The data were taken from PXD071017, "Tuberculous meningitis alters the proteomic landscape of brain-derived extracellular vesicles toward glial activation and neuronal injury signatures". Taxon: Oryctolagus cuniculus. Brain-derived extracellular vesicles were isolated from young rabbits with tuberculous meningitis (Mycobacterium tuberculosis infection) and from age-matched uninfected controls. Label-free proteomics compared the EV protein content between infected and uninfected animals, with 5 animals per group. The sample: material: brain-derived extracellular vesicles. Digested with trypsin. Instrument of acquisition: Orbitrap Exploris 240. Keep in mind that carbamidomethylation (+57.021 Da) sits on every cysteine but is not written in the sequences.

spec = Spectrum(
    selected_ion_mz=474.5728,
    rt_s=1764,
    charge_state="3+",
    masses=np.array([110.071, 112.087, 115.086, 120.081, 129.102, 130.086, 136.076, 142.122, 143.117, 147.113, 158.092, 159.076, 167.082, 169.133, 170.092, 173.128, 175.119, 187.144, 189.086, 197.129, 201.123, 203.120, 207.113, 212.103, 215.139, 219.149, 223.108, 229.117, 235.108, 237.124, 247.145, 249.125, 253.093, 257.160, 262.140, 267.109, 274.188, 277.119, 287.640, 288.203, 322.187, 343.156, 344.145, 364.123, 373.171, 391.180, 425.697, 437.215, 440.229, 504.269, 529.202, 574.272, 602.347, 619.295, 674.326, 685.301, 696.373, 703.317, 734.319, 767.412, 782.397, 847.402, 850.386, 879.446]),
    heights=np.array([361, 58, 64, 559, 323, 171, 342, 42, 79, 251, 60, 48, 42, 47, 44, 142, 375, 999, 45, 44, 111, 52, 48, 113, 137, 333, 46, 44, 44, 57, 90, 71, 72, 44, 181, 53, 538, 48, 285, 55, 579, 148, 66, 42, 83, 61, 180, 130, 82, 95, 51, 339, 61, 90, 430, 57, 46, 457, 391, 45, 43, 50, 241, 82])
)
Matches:
  TSGQLSCISFPPK	0.55
  PNMVTPGHACPIK	0.05
Different peptides fit this precursor.
Neutral mass: 1420.697 Da
Marked peaks, taking the likeliest candidate: 120.081 is immonium F; 734.319 is b7+; 574.272 is b6+; 129.102 is y1-H2O+; 147.113 is y1+; 130.086 is y1-NH3+; 847.402 is b8+; 189.086 is b2+